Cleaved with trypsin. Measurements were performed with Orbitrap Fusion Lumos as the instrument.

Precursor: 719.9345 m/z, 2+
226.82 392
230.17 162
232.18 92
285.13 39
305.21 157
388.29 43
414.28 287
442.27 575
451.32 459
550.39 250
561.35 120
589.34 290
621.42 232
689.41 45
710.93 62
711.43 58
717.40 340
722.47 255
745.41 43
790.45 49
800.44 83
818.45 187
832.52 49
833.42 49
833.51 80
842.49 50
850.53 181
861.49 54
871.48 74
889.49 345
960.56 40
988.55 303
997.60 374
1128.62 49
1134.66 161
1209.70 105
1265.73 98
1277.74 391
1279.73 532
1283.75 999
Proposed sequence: [+304.2071]-HFQTAVK[+304.2071]
Reliability: 0.99
Close rivals: none close
Intensity explained: 61% | Precursor neutral mass: 1437.854 Da
Assigned peaks:
226.82 392 ?
230.17 162 ?
232.18 92 ?
285.13 39 ?
305.21 157 whole tag
388.29 43 ?
414.28 287 a1
442.27 575 b1
451.32 459 y1
550.39 250 y2
561.35 120 a2
589.34 290 b2
621.42 232 y3
689.41 45 a3
710.93 62 p-H2O++
711.43 58 p-NH3++
717.40 340 b3
722.47 255 y4
745.41 43 ?
790.45 49 a4
800.44 83 b4-H2O
818.45 187 b4
832.52 49 y5-H2O
833.42 49 ?
833.51 80 y5-NH3
842.49 50 ?
850.53 181 y5
861.49 54 a5
871.48 74 b5-H2O
889.49 345 b5
960.56 40 a6
988.55 303 b6
997.60 374 y6
1128.62 49 ?
1134.66 161 ?
1209.70 105 ?
1265.73 98 ?
1277.74 391 ?
1279.73 532 ?
1283.75 999 ?